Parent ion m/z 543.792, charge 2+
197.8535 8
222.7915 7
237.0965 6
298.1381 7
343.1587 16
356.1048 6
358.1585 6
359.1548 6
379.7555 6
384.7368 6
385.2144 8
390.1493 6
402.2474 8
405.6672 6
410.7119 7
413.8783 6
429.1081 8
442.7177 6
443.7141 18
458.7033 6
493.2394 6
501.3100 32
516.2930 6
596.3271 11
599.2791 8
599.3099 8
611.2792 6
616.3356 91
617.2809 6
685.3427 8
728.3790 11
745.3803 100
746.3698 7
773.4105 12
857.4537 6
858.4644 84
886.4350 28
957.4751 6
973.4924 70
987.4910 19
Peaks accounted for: 402.2474 y3+ +QVR, 501.3100 y4+ +V, 616.3356 y5+ +D, 745.3803 y6+ +E, 858.4644 y7+ +L, 973.4924 y8+ +D, 685.3427 b6+, 385.2144 y3-NH3+, 599.3099 y5-NH3+, 343.1587 internal DVQ, 358.1585 internal DLE
Call: LDLEDVQVR (almost certain)
Calculated monoisotopic mass: 1085.5717 Da | Matched intensity: 64% | Bond coverage: 6 of 8 | Source protein: Structural maintenance of chromosomes protein (SMC4, E1BMZ9) | Residues whose order the peaks leave open: Q7-R9

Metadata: Organism: Bos taurus. The study compares the proteome of bovine embryos developed in vivo (recovered from superovulated, inseminated donors) with embryos produced in vitro, to assess the maternal contribution to early development. Pools of 4 grade-1 embryos at five stages (4-6 cell, 8-12 cell, morula, compact morula, blastocyst) were analysed by label-free quantitative nanoLC-MS/MS, with 3-4 pools per origin and stage. Protease used: trypsin. Instrument of acquisition: timsTOF.